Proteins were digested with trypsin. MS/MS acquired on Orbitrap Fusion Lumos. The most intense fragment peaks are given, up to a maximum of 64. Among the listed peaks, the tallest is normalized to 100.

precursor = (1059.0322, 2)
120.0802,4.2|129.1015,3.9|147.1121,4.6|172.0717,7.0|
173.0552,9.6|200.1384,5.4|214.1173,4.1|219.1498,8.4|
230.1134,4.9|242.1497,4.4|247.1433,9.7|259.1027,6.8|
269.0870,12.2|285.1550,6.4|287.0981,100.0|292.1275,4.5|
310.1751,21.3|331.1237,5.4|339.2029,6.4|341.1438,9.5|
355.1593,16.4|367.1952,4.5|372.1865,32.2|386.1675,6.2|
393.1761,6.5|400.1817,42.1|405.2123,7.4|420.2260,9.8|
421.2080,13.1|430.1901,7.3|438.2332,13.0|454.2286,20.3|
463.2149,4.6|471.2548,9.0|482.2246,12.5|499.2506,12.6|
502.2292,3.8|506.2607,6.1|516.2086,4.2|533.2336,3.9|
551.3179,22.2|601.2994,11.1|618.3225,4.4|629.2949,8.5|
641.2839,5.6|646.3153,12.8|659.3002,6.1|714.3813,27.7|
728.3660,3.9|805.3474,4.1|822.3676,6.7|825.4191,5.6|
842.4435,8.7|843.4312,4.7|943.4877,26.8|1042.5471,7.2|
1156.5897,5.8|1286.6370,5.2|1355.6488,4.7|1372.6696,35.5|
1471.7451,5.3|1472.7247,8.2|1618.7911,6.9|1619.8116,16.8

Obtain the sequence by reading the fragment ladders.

A neutral mass of 2116.050 Da follows from the precursor at m/z 1059.0322 with charge 2+.

y-ion series, C-terminus onward, starting at 19.018 (water plus a proton):
y1 147.1121: +128.0943 = K
y2 310.1751: +163.0630 = Y
y3 438.2332: +128.0581 = Q
y4 551.3179: +113.0847 = L/I
y5 714.3813: +163.0634 = Y
y6 842.4435: +128.0622 = Q
y7 943.4877: +101.0442 = T
y8 1042.5471: +99.0594 = V
y9 1156.5897: +114.0426 = N
y11 1372.6696: +216.0799 = perhaps D + T, or E + S (order unknown)
y12 1471.7451: +99.0755 = V
Intact peptide (MH+) less the final y ion: 645.31 = an unresolved gap

Take a proton (1.007) as the start and read the b series from the N-terminus:
b2 173.0552: +172.0479 = perhaps D + G (order unknown)
b3 287.0981: +114.0429 = N
b4 400.1817: +113.0836 = L/I
b5 499.2506: +99.0689 = V
b6 646.3153: +147.0647 = F

The steps fix (172.0479 Da)NLVFV(216.0799 Da)NVTQYLQYK, where a mass stands for residues that they leave open. L is written for L/I.

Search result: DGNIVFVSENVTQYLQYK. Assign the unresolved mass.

Gap 172.0479 -> DG (172.048)
Gap 216.0799 -> SE (216.075)
Its calculated mass is 2116.048 Da, and the precursor gives 2116.050.

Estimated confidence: 99%
Labelled peaks:
ion	m/z
Imm-F	120.0802
y1-18	129.1015
y1	147.1121
internal GN	172.0717
b2	173.0552
internal NV	214.1173
internal VF-28	219.1498
internal TQ	230.1134
internal LQ	242.1497
internal VF	247.1433
a3	259.1027
b3-18	269.0870
internal GNI	285.1550
b3	287.0981
internal QY	292.1275
y2	310.1751
internal SEN	331.1237
a4	372.1865
internal TQY	393.1761
b4	400.1817
internal QYL	405.2123
y3-18	420.2260
y3-17	421.2080
internal VSEN	430.1901
y3	438.2332
internal FVSE	463.2149
a5	471.2548
b5-17	482.2246
b5	499.2506
internal TQYL	506.2607
y4	551.3179
a6	618.3225
b6-17	629.2949
b6	646.3153
y5	714.3813
b7-17	728.3660
y6-17	825.4191
y6	842.4435
y7	943.4877
y8	1042.5471
y9	1156.5897
y11-17	1355.6488
y11	1372.6696
y12	1471.7451
y13	1618.7911